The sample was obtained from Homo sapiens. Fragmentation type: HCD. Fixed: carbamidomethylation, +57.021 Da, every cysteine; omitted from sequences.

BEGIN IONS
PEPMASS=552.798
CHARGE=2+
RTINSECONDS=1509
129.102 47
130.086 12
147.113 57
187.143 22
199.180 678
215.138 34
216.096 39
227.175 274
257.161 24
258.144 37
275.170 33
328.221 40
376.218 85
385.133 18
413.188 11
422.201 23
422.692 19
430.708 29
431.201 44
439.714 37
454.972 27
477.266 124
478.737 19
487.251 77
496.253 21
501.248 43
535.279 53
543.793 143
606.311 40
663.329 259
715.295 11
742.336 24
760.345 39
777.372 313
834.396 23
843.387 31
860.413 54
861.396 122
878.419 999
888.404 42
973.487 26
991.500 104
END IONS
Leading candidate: LLTNGETTQK - almost certain, 99%
PTMs: none
Chemical formula: C46H81N13O18
Calculated monoisotopic mass: 1103.5823 Da
Protein match: Drebrin (DBN1, Q16643)
Protein positions: 579-588
Protein's organism: Homo sapiens
Matched peaks:
147.113: y1
275.170: y2
376.218: y3
477.266: y4
606.311: y5
663.329: y6
777.372: y7
878.419: y8
439.714: y8^2
991.500: y9
496.253: y9^2
227.175: b2
328.221: b3
129.102: y1-H2O
130.086: y1-NH3
257.161: y2-H2O
258.144: y2-NH3
760.345: y7-NH3
860.413: y8-H2O
861.396: y8-NH3
430.708: y8-H2O^2
431.201: y8-NH3^2
973.487: y9-H2O
487.251: y9-H2O^2
199.180: a2
543.793: parent-H2O^2
187.143: internal LT-CO
215.138: internal LT
216.096: internal TN